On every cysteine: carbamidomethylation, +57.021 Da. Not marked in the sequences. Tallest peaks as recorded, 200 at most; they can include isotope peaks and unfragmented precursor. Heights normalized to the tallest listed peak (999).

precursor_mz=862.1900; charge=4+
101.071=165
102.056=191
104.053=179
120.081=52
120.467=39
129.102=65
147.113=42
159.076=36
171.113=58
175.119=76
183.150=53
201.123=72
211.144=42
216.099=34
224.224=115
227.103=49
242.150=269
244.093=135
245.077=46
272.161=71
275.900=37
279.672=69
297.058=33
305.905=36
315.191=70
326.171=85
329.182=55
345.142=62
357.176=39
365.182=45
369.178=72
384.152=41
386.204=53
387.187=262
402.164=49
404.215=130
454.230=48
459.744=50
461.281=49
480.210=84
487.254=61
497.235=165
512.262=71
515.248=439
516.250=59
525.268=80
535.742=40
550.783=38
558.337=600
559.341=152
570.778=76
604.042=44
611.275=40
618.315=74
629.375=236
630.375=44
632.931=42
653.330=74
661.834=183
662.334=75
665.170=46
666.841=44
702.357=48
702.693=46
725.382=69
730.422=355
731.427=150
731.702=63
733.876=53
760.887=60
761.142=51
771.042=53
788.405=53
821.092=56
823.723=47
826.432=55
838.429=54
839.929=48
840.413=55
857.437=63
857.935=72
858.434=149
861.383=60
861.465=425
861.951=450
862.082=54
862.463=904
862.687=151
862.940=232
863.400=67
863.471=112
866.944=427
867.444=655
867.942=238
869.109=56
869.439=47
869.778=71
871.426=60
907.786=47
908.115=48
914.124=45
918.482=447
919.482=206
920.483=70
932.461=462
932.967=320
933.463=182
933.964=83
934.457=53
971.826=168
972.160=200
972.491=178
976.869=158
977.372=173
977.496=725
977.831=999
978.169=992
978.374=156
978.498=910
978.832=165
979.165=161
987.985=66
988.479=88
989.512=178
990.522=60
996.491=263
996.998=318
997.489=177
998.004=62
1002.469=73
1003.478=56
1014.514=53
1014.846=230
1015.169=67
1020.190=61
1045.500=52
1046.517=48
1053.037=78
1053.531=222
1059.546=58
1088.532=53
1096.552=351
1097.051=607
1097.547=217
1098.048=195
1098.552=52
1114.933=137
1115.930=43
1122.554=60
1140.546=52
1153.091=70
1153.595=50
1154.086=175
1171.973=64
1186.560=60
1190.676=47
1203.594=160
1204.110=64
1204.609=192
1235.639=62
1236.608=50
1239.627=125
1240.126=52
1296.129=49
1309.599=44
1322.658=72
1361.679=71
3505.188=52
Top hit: LGTDQPLDQATISLQMGTNKGASQAGMTAPGTKR as its M+1 isotope
Confidence: 90%
Intensity explained: 64%
Cleavages seen: 23 of 33
Precursor neutral mass: 3444.731 Da (M+1 peak)
Fragment matches: 101.071 (Q immonium), 104.053 (M immonium), 159.076 (int(GT)), 171.113 (b2), 175.119 (y1), 183.150 (int(PL-CO)), 201.123 (int(IS)), 211.144 (int(PL)), 216.099 (int(TN)), 242.150 (int(LQ)), 244.093 (int(DQ)), 272.161 (b3), 279.672 (y5++), 315.191 (y6++), 326.171 (int(PLD)), 329.182 (int(SLQ)), 345.142 (int(TDQ)), 357.176 (int(LDQ)), 369.178 (b4-H2O), 387.187 (b4), 402.164 (int(GTDQ)), 454.230 (int(DQPL)), 459.744 (y9++), 461.281 (y4), 487.254 (a5), 497.235 (b5-H2O), 515.248 (b5), 516.250 (b5 isotope), 525.268 (int(PLDQA)), 550.783 (y11-NH3++), 558.337 (y5), 559.341 (y5 isotope), 629.375 (y6), 630.375 (y6 isotope), 666.841 (y14++), 702.357 (y21+++), 702.693 (y21+++ isotope), 725.382 (b7), 730.422 (y7), 731.427 (y7 isotope), 826.432 (y25+++), 838.429 (y17++), 840.413 (b8), 857.437 (parent-H2O++++), 857.935 (y18-H2O++), 858.434 (y18-NH3++), 866.944 (y18++), 867.444 (y18++ isotope), 867.942 (y18++ 2nd isotope), 869.109 (y26+++), 869.439 (y26+++ isotope), 869.778 (y26+++ 2nd isotope), 918.482 (y9), 919.482 (y9 isotope), 920.483 (y9 2nd isotope), 932.461 (y19++), 932.967 (y19++ isotope), 933.463 (y19++ 2nd isotope), 933.964 (y19++ 3rd isotope), 977.496 (y29+++), 977.831 (y29+++ isotope), 978.169 (y29+++ 2nd isotope), 978.498 (y29+++ 3rd isotope), 987.985 (y20-NH3++), 988.479 (y20-NH3++ isotope), 989.512 (y10), 990.522 (y10 isotope), 996.491 (y20++), 996.998 (y20++ isotope), 1020.190 (y30+++), 1053.037 (y21++), 1053.531 (y21++ isotope), 1096.552 (y22++), 1097.051 (y22++ isotope), 1097.547 (y22++ 2nd isotope), 1098.048 (y22++ 3rd isotope), 1122.554 (b11-H2O), 1140.546 (b11), 1153.091 (y23++), 1153.595 (y23++ isotope), 1204.609 (y12), 1235.639 (b12-H2O), 1236.608 (b12-NH3), 1322.658 (b13-H2O)

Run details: The origin of the sample is Homo sapiens. Conditions of this sample: strain: K562; material: cytoplasmic fraction; extract: total protein; method: nanoLC-MS/MS Q Exactive Plus, data-dependent. The digesting enzyme was trypsin. The data were collected using HCD fragmentation.